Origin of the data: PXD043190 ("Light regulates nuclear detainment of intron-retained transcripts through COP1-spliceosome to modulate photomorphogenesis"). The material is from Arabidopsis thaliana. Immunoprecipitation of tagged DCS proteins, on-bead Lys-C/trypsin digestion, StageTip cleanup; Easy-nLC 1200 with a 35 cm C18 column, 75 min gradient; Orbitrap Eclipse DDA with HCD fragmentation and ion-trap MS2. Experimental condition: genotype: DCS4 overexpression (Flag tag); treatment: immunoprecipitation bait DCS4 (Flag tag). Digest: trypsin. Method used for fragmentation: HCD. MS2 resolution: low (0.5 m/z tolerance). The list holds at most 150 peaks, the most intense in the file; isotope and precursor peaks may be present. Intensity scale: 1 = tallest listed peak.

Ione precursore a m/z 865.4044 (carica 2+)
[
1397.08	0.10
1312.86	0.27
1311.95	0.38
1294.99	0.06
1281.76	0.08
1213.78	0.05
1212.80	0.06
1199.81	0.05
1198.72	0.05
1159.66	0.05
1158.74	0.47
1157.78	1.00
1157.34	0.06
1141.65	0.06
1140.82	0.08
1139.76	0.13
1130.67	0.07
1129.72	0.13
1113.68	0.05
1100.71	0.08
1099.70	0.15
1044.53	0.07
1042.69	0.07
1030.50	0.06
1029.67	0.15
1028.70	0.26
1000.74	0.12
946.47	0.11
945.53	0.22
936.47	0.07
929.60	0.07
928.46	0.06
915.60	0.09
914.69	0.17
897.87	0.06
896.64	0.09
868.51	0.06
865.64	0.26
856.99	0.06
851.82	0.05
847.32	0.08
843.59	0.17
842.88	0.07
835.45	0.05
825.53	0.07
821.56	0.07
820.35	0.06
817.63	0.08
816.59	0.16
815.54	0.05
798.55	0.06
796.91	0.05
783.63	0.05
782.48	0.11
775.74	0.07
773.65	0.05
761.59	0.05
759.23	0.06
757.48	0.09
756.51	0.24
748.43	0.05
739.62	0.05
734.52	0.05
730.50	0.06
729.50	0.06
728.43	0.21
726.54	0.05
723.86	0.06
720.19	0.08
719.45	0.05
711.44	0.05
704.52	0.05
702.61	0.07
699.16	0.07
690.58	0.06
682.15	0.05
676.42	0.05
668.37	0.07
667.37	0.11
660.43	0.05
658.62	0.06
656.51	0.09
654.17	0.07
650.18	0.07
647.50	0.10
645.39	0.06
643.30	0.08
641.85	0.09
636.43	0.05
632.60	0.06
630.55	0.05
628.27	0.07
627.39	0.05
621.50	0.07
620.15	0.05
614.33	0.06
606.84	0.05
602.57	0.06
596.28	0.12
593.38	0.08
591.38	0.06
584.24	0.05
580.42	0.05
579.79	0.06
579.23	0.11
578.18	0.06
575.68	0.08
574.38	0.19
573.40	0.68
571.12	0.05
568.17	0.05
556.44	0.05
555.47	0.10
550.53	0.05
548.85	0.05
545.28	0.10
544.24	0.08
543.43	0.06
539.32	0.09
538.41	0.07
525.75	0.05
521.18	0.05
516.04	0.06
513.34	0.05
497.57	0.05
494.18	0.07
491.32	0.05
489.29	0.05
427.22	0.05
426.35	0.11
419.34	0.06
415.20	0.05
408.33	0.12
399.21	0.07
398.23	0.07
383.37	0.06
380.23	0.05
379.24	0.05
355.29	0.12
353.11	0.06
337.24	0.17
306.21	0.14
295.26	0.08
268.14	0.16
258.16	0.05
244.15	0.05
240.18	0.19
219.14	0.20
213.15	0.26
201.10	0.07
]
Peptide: IVYDAGHSANEPGISAE - firm
Chemical formula: C74H112N20O28
Error: -0.7 ppm
Intensity explained: 41%
Precursor neutral mass: 1728.794 Da
Termini: one end was not made by the enzyme
Stretches of unproven order: I1-V2, Y3-D4, A5-H7, P12-G13, A16-E17
Fragment ions:
219.14 y2
306.21 y3
419.34 y4
573.40 y6
702.61 y7
816.59 y8
213.15 b2
491.32 b4
756.51 b7
843.59 b8
914.69 b9
1028.70 b10
1157.78 b11
1311.95 b13
656.51 b13²⁺
555.47 y6-H2O
798.55 y8-H2O
825.53 b8-H2O
896.64 b9-H2O
1139.76 b11-H2O
728.43 a7
1129.72 a11
556.44 y6-H2O iso1
574.38 y6 iso1
757.48 b7 iso1
817.63 y8 iso1
915.60 b9 iso1
1029.67 b10 iso1
1158.74 b11 iso1
1312.86 b13 iso1